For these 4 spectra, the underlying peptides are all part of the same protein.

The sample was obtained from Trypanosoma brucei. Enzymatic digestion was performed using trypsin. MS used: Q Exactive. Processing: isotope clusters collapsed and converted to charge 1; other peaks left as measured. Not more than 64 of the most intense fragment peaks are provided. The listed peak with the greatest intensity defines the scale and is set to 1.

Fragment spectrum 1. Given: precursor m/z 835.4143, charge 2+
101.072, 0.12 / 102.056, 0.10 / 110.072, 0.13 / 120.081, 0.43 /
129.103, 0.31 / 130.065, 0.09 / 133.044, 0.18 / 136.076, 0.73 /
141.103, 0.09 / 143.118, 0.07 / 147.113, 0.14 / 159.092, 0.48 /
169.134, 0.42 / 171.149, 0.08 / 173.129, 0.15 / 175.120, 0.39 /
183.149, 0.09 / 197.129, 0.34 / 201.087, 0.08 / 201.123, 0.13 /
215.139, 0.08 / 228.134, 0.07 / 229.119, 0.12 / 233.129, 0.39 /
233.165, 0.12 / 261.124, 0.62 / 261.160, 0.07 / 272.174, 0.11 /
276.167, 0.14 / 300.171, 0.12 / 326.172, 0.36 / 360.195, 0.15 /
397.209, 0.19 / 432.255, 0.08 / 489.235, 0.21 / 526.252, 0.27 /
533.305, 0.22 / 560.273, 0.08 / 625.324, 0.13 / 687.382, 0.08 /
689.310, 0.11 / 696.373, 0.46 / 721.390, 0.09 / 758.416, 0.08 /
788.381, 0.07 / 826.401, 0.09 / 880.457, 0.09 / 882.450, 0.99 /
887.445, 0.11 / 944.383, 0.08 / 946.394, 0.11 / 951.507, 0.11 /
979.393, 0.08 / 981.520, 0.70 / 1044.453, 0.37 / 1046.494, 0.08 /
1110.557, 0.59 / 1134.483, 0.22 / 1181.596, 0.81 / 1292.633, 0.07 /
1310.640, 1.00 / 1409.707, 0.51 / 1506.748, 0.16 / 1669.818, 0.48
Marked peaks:
mz,ion
175.120,y1 +R
432.255,y4 +GSL
533.305,y5 +T
696.373,y6 +Y
882.450,y7 +W
981.520,y8 +V
1110.557,y9 +E
1181.596,y10 +A
1310.640,y11 +E
1409.707,y12 +V
1506.748,y13 +P
261.124,b2 +YP
360.195,b3 +V
489.235,b4 +E
560.273,b5 +A
689.310,b6 +E
788.381,b7 +V
1292.633,y11-H2O
233.129,a2
826.401,parent-H2O(2+)
1669.818,parent
169.134,int(PV-CO)
173.129,int(SL-CO)
197.129,int(PV)
201.087,int(EA)
201.123,int(SL)
229.119,int(VE)
326.172,int(PVE)
397.209,int(PVEA)
526.252,int(PVEAE)
625.324,int(PVEAEV)
102.056,imm. E
136.076,imm. Y
159.092,imm. W
Peptide call: YPVEAEVWYTGSLR (0.99)

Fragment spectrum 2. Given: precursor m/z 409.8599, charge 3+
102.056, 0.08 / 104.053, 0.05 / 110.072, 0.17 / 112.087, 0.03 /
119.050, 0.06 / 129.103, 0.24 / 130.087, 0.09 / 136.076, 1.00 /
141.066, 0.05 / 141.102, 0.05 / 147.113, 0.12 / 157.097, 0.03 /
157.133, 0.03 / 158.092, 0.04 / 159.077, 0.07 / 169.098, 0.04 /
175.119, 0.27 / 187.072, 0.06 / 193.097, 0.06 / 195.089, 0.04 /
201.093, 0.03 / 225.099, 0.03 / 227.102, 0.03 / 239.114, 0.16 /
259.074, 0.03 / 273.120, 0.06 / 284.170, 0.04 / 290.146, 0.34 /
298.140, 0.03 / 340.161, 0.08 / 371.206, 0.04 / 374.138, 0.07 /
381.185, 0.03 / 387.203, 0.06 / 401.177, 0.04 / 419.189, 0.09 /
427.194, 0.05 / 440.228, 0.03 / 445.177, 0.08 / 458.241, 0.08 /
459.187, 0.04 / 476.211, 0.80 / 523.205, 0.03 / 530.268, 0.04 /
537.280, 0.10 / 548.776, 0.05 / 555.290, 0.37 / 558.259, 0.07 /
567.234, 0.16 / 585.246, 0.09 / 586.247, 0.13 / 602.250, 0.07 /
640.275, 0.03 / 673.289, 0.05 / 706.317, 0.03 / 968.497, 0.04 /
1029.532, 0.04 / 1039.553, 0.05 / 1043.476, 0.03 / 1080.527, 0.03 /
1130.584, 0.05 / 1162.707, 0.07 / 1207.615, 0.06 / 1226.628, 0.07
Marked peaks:
mz,ion
147.113,y1 +K
284.170,y2 +H
371.206,y3 +S
458.241,y4 +S
555.290,y5 +P
169.098,b2 +AP
298.140,b3 +E
445.177,b4 +M[Oxidation]
558.259,b5 +L
673.289,b6 +D
129.103,y1-H2O
130.087,y1-NH3
440.228,y4-H2O
537.280,y5-H2O
141.102,a2
530.268,a5
374.138,int(PEM[Oxidation])
602.250,int(PEM[Oxidation]LD)
102.056,imm. E
104.053,imm. M
110.072,imm. H
Peptide call: APEM[Oxidation]LDPSSHK (0.99)

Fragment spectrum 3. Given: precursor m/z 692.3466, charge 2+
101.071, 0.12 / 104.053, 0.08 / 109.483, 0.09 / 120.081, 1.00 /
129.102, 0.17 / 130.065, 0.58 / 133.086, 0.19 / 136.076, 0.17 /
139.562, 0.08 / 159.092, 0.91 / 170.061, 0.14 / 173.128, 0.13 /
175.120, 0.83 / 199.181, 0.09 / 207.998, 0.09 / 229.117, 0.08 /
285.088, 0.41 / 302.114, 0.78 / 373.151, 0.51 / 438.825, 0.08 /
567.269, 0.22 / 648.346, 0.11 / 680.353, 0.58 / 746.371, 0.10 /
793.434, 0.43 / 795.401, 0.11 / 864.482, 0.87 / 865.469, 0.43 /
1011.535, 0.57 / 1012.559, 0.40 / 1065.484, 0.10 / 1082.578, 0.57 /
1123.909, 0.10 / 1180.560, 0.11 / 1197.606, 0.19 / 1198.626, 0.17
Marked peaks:
mz,ion
175.120,y1 +R
567.269,y4 +NFM
680.353,y5 +I
793.434,y6 +L
864.482,y7 +A
1011.535,y8 +F
1082.578,y9 +A
1197.606,y10 +D
302.114,b2 +WD
373.151,b3 +A
1180.560,y10-NH3
104.053,imm. M
120.081,imm. F
159.092,imm. W
Peptide call: WDAFALINFMR (0.99)

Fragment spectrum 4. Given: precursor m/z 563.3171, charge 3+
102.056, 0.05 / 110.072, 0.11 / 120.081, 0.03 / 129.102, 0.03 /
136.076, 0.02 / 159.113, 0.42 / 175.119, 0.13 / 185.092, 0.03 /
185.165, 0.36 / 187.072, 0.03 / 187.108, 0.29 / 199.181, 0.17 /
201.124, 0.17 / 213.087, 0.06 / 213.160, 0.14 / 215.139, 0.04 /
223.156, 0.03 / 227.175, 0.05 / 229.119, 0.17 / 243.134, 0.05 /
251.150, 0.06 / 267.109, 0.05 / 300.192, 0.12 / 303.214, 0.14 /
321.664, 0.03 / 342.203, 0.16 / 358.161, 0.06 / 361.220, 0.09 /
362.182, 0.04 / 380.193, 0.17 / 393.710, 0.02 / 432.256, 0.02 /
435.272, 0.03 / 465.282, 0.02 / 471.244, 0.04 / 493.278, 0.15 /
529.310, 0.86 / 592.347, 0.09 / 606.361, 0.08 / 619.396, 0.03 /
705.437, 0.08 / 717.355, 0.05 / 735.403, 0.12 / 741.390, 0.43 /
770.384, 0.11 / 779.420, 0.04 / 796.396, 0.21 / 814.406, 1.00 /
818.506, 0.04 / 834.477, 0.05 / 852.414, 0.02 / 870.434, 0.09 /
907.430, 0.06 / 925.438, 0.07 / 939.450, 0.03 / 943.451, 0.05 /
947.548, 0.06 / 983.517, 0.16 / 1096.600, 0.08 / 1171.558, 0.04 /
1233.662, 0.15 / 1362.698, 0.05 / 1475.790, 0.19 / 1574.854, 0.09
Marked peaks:
mz,ion
175.119,y1 +R
303.214,y2 +K
432.256,y3 +E
529.310,y4 +P
741.390,y6 +PD
870.434,y7 +E
983.517,y8 +L
1096.600,y9 +L
1233.662,y10 +H
1362.698,y11 +E
1475.790,y12 +L
1574.854,y13 +V
213.160,b2 +IV
592.347,b5 +LEH
705.437,b6 +L
818.506,b7 +L
947.548,b8 +E
852.414,y7-H2O
779.420,y13-NH3(2+)
465.282,b8-H2O(2+)
185.165,a2
185.092,int(PD-CO)
199.181,int(LL-CO)
213.087,int(PD)
215.139,int(LE-CO)
223.156,int(HL-CO)
227.175,int(LL)
243.134,int(LE)
251.150,int(HL)
267.109,int(EH)
342.203,int(VLE)
362.182,int(LEH-H2O)
380.193,int(LEH)
493.278,int(LEHL)
102.056,imm. E
110.072,imm. H
Peptide call: IVLEHLLEPDPEKR (0.99)

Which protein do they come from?
non-specific serine/threonine protein kinase (Tb09.160.4770, Q38ES8).

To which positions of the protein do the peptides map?
APEMLDPSSHK (207-217), YPVEAEVWYTGSLR (257-270), IVLEHLLEPDPEKR (271-284), WDAFALINFMR (285-295).

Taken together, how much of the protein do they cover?
The coverage comes to 50 of 692 residues, or 7%.